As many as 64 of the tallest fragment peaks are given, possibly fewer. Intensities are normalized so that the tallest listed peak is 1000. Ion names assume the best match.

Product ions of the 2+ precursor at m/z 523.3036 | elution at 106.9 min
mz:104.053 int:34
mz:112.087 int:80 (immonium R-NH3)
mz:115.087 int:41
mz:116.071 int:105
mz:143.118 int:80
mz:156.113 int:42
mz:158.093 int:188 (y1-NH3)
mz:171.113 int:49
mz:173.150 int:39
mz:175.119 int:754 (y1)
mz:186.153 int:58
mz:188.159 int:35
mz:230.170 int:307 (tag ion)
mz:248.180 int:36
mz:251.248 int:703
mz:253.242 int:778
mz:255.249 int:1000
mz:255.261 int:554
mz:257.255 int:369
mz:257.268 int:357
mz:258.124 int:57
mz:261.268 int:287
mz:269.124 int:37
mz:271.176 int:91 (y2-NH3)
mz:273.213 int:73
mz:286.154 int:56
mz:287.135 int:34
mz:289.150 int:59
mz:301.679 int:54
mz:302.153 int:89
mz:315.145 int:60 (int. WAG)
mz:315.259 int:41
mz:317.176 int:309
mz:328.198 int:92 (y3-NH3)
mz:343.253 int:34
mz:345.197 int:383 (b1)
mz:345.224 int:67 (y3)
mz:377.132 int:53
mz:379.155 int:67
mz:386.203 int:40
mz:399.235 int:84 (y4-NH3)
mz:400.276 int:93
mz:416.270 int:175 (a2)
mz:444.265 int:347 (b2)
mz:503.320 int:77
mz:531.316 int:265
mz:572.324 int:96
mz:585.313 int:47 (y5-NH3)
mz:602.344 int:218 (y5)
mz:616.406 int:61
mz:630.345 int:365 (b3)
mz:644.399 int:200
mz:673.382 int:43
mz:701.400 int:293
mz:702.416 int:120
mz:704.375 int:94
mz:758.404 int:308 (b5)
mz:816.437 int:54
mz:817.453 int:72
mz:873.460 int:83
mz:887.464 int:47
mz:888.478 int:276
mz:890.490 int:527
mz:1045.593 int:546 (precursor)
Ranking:
- [TMT6plex]-DVWAGLR | firm, 99%
Modified residues: a TMT 6/10/11-plex tag on the N-terminus
Share of listed intensity explained: 34%
Bonds covered: 6 of 6

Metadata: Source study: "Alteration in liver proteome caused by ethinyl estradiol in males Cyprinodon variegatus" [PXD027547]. Biological source: Cyprinodon variegatus. Conditions of this sample: run type: fraction series; material: liver; sex: male; TMT mix: 5 ethinyl estradiol 100 ng/L pools and 5 solvent control (DMSO) pools; time: 7 days exposure. The peptides result from digestion with trypsin. Data were collected on LTQ Orbitrap Elite.